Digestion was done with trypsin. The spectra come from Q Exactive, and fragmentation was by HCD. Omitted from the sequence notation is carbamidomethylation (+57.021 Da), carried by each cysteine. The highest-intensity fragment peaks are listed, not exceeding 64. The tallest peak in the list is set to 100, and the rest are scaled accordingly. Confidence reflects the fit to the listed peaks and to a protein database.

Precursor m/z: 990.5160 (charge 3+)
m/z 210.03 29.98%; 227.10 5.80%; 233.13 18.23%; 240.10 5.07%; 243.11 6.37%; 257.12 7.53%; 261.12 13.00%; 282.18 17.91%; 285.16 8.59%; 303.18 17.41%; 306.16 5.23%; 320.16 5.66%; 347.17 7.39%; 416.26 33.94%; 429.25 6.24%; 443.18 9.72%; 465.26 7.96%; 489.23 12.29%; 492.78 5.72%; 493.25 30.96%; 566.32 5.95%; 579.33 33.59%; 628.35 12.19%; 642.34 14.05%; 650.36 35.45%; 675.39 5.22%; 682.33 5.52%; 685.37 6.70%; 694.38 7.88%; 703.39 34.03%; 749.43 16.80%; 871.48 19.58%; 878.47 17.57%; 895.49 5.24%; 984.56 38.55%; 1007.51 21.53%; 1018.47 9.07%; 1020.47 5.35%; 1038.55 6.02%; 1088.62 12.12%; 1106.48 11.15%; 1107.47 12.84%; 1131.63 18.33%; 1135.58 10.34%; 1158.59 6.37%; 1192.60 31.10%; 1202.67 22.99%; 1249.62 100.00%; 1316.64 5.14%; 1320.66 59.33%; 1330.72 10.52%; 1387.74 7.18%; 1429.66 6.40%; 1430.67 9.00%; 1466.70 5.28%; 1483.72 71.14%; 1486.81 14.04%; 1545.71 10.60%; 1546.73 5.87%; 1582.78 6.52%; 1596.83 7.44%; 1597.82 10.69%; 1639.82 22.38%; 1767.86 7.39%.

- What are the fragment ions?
  303.18: y2 +QR
416.26: y3 +L
579.33: y4 +Y
650.36: y5 +A
749.43: y6 +V
878.47: y7 +E
1007.51: y8 +E
1135.58: y9 +Q
1192.60: y10 +G
1249.62: y11 +G
1320.66: y12 +A
1483.72: y13 +Y
1582.78: y14 +V
1639.82: y15 +G
1767.86: y16 +Q
285.16: b3 +VAN
493.25: b5 +HA
703.39: b7 +PL
871.48: b9 +PA
984.56: b10 +L
492.78: b10 2+
1131.63: b11 +F
566.32: b11 2+
1202.67: b12 +A
1330.72: b13 +Q
1387.74: b14 +G
694.38: b14 2+
1486.81: b15 +V
1466.70: y13-NH3
465.26: a5
675.39: a7
243.11: internal GGQ
257.12: internal AQG
282.18: internal APL
320.16: internal GVY
347.17: internal FAQ
429.25: internal PALF
628.35: internal PALFAQ

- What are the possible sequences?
  VANHAPLPALFAQGVYAGGQEEVAYLQR
Conf.: 99%